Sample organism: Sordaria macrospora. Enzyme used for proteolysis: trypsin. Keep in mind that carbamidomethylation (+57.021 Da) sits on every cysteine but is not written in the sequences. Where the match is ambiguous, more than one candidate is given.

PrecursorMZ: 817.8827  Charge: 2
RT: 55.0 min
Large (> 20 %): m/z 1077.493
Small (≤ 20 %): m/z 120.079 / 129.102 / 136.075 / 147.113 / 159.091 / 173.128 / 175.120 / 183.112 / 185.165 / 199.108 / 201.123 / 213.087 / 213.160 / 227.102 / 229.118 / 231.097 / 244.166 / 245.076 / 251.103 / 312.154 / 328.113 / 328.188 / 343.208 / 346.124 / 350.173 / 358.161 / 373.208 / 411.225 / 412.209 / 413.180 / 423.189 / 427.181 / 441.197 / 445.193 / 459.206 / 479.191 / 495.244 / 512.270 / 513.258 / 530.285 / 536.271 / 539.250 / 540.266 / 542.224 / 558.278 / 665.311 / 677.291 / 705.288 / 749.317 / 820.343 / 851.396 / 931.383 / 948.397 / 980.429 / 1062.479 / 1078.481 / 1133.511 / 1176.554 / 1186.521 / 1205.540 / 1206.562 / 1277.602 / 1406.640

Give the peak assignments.
1077.493 [y8]; 441.197 [b4-18]; 373.208 [y3]; 705.288 [internal PEWEY]; 536.271 [y4]; 229.118 [b2]; 328.113 [internal DET-18]; 542.224 [internal PEWE]; 851.396 [y6]; 201.123 [a2]; 346.124 [internal DET]; 459.206 [b4]; 227.102 [internal PE]; 358.161 [b3]; 213.087 [internal ET-18]; 1176.554 [y9]; 413.180 [internal PEW]; 540.266 [b5-18]; 245.076 [internal DE]; 665.311 [y5]; 1277.602 [y10]; 530.285 [a5]; 129.102 [y1-18]; 479.191 [internal WEY]; 231.097 [internal ET]; 539.250 [y8^2+]; 136.075 [immonium Y]; 159.091 [immonium W]; 980.429 [y7]; 147.113 [y1]; 558.278 [b5]; 445.193 [internal DETV]; 199.108 [internal PE-28]; 1406.640 [y11]

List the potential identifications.
LDETVPEWEYPEK
Estimated confidence: 0.99
Could also be: none

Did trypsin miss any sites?
It has none.